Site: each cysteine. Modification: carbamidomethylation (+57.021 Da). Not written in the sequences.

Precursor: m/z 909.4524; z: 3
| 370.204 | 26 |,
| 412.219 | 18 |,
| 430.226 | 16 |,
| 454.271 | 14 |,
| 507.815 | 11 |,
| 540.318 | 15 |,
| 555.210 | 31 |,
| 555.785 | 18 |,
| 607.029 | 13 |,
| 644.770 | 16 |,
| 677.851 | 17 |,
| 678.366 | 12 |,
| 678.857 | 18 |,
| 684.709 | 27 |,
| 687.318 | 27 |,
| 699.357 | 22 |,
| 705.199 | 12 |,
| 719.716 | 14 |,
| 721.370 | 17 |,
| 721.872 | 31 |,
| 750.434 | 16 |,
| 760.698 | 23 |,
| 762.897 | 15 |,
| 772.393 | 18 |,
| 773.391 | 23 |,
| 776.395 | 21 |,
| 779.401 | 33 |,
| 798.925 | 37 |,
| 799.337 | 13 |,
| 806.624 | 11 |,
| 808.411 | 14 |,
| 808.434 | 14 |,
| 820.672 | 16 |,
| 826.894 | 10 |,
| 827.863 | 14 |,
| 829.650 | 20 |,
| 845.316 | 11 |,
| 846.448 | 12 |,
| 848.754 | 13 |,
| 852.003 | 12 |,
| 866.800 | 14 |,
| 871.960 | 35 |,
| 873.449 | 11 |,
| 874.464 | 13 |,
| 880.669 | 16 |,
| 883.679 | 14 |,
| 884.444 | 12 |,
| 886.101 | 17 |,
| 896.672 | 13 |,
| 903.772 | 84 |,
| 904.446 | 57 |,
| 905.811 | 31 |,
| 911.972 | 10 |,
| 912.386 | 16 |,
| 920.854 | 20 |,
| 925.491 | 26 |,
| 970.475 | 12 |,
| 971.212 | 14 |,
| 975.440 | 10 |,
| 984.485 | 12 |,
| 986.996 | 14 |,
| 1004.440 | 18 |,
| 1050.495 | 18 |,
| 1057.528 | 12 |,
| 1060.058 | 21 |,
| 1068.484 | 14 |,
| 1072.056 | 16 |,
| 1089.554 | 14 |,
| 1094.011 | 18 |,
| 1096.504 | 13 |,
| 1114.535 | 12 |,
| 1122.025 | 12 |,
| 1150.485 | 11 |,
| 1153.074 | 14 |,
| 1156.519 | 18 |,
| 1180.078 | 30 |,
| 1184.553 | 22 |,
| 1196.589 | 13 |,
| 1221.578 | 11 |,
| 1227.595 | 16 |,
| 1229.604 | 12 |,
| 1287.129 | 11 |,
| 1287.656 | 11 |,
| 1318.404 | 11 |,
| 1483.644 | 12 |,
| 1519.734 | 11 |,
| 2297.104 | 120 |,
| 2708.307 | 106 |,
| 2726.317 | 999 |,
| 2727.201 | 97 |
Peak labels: y3 at 370.204; y5 at 540.318; y9 at 984.485; y11 at 1184.553; y21 at 2297.104; b4 at 430.226; b12++ at 677.851; b13++ at 721.370; b19++ at 1050.495; b20++ at 1094.011; b23++ at 1229.604; y10-NH3 at 1096.504; y22-H2O++ at 1196.589; b4-H2O at 412.219; b14-H2O++ at 762.897; prec-NH3+++ at 903.772; prec at 2726.317
Call: NTTIPTKHSQVFSTAEDNQSAVTIH
Probability correct: 75%

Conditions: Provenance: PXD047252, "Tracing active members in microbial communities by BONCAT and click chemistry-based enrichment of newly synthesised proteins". Species in the dataset: Saccharomyces cerevisiae and Escherichia coli str. K-12 substr. W3110. Experimental condition: extract: newly synthesised protein eluate (amino acid-blocked streptavidin beads). Peptides were generated by digestion with trypsin. The spectra were recorded on Bruker Daltonics timsTOF series.